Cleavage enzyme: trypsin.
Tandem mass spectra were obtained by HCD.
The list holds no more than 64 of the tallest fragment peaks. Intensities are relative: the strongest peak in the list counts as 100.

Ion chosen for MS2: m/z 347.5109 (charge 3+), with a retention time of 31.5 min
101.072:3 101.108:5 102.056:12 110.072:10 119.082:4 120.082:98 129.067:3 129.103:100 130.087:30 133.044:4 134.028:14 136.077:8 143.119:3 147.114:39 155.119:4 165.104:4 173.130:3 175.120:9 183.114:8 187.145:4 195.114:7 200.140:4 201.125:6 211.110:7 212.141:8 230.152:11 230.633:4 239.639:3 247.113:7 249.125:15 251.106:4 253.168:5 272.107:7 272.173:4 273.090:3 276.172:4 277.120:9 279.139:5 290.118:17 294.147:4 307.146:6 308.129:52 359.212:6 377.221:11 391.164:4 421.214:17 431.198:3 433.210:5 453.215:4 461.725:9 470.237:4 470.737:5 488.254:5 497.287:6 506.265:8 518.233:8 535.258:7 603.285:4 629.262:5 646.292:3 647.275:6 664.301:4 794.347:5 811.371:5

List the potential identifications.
{"TKFEN[+0.9840]LC[+57.0215]K": "very high, 99%"}

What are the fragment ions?
immonium K at 101.108, immonium E at 102.056, immonium F at 120.082, y1-H2O at 129.103, y1-NH3 at 130.087, immonium C(cam) at 133.044, y1 at 147.114, b2-H2O at 212.141, b2 at 230.152, int FE-CO at 249.125, int KF at 276.172, int FE at 277.120, y2-NH3 at 290.118, y2 at 307.146, b3-H2O at 359.212, b3 at 377.221, y7-NH3++ at 461.725, y7++ at 470.237, y7++ iso1 at 470.737, b4-H2O at 488.254, b4 at 506.265, y4-NH3 at 518.233, y4 at 535.258, b5-H2O at 603.285, y5-H2O at 646.292, y5-NH3 at 647.275, y5 at 664.301, y6-NH3 at 794.347, y6 at 811.371

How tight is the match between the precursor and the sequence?
Compared with the calculated m/z (347.5076), the error amounts to +9.6 ppm.

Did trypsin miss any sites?
Yes, 1; the enzyme did not cut after K2.

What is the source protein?
Putative heat shock protein HSP 90-alpha A5 (HSP90AA5P, Q58FG0), residues 251 to 258 (other genes whose proteins hold it: 1).

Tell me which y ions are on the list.
y1, y2, y4, y5, y6 and y7.